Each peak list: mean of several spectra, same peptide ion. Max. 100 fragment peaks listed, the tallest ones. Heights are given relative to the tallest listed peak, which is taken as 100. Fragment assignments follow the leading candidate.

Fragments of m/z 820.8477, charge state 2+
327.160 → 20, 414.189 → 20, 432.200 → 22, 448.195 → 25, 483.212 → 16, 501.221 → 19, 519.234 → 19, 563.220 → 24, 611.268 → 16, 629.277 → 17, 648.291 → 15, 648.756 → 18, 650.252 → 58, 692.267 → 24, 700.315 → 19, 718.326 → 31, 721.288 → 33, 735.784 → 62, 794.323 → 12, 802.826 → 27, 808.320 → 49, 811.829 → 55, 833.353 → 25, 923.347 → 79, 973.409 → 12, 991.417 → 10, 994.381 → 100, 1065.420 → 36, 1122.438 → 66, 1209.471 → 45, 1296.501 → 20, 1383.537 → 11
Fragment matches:
* 448.195 = y4
* 563.220 = y5
* 650.252 = y6
* 721.288 = y7
* 808.320 = y8
* 923.347 = y9
* 994.381 = y10
* 1065.420 = y11
* 1122.438 = y12
* 1209.471 = y13
* 1296.501 = y14
* 648.756 = y14^2+
* 1383.537 = y15
* 692.267 = y15^2+
* 735.784 = y16^2+
* 432.200 = b5
* 519.234 = b6
* 718.326 = b9
* 833.353 = b10
* 991.417 = b12
* 327.160 = b4-H2O
* 414.189 = b5-H2O
* 501.221 = b6-H2O
* 629.277 = b8-H2O
* 700.315 = b9-H2O
* 973.409 = b12-H2O
* 811.829 = parent-H2O^2+
Peptide call: GLSSSSGAADSASDGDEK [very high]
Chemical formula: C62H101N19O33 | Share of listed intensity explained: 92% | Order not fixed by the main ion series: G1-L2, G15-K18

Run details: Source organism: Zea mays. The technique used to fragment the peptides was CID.